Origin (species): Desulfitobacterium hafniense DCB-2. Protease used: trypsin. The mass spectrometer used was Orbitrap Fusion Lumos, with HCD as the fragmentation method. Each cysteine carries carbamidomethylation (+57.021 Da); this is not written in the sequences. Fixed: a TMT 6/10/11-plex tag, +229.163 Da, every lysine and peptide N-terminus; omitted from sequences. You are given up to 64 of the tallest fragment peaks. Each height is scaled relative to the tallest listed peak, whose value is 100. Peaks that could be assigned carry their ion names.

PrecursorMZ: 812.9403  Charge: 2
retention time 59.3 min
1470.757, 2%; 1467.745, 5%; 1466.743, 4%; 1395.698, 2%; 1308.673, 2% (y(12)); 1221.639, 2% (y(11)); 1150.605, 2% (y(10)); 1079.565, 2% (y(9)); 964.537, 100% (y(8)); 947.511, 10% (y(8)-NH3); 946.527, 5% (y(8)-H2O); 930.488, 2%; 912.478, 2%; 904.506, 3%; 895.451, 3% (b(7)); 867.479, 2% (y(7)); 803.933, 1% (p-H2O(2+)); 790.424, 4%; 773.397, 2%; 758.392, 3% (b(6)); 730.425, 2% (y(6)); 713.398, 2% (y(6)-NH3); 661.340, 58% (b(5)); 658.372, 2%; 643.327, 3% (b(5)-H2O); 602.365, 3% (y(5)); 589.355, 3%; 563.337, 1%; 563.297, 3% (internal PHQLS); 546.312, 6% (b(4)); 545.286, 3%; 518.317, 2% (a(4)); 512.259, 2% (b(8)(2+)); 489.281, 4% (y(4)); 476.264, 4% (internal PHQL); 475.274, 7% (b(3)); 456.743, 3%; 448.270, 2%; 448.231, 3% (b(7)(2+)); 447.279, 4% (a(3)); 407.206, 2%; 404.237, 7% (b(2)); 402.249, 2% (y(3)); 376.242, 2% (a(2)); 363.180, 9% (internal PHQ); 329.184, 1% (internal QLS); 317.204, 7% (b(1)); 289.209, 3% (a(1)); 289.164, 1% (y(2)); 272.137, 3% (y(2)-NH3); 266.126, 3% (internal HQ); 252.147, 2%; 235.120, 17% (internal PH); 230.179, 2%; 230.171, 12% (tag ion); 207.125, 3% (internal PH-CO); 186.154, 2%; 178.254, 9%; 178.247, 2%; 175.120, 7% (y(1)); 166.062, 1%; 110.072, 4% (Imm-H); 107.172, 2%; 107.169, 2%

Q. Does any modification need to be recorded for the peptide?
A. Nope.

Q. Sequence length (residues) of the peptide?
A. Its length is 13 residues.

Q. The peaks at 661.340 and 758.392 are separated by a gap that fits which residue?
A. The spacing of 97.052 matches proline (P), whose residue mass is 97.053.

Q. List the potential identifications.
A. SSAADPHQLSLNR (confidence 0.99)

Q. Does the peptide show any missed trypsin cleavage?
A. Zero.

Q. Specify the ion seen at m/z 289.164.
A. m/z 289.164 represents y(2), namely the last 2 residues (NR), charge 1+.